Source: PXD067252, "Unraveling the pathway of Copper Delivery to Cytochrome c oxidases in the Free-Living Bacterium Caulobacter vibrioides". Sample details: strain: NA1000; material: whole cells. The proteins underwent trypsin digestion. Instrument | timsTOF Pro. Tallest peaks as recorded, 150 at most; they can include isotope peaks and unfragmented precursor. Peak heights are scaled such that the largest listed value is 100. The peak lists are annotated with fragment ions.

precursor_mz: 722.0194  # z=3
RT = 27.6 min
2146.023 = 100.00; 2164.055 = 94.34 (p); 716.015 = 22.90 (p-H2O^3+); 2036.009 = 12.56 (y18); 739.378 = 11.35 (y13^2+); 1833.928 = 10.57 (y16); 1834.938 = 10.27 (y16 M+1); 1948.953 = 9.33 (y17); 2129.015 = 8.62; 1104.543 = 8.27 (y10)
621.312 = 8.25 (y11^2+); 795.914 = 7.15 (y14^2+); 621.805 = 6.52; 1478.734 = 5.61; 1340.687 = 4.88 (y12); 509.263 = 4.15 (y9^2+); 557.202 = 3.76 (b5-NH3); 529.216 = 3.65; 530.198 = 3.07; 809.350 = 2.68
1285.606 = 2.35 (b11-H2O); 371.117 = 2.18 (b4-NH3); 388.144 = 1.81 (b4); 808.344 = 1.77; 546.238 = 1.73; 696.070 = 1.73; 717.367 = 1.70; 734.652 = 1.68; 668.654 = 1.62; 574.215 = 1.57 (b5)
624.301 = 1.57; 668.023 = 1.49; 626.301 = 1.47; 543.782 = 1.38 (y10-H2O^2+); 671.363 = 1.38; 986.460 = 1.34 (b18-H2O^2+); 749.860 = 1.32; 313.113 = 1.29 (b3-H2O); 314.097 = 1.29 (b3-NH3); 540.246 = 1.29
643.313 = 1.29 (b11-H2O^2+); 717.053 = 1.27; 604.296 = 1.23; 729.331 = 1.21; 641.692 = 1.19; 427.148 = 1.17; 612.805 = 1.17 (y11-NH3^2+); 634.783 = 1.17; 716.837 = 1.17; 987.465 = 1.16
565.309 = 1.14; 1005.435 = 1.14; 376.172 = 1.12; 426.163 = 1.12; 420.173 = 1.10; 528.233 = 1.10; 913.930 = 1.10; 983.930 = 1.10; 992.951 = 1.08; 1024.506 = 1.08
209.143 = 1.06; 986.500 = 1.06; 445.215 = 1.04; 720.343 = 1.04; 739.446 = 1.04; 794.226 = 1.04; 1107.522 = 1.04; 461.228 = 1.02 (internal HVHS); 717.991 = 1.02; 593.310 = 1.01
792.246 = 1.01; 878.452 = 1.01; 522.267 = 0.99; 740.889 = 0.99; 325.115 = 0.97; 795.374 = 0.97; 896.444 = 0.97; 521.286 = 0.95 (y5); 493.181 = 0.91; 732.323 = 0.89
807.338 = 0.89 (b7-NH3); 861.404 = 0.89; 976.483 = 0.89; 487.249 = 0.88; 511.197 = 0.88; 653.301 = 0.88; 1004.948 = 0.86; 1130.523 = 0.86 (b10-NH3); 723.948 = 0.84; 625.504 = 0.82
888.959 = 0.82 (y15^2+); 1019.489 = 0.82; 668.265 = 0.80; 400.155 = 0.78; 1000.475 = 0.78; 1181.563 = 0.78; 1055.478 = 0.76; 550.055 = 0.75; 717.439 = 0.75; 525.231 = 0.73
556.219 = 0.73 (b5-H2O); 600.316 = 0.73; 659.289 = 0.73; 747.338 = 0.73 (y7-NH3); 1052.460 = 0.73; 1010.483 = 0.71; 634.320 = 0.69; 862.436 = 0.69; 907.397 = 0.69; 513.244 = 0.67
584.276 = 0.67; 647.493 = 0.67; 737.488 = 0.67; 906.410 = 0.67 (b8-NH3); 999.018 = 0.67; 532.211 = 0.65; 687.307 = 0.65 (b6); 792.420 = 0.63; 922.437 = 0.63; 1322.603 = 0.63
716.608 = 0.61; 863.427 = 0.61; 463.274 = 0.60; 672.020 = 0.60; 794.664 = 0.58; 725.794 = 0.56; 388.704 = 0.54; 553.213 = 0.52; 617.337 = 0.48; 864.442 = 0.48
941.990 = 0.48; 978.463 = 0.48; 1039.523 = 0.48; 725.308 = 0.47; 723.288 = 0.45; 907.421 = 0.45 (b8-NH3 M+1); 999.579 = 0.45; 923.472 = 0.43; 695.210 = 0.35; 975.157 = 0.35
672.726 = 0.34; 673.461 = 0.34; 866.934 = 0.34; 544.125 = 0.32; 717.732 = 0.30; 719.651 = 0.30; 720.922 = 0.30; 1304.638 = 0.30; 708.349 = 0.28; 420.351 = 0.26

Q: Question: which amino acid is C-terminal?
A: Arginine, i.e. R.

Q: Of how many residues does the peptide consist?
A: The peptide is 19 residues long.

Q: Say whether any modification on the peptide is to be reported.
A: No, none to report.

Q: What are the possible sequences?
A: QSDGWIHVHSRPNEGAAFR
ID confidence: very high
Close rivals: n/a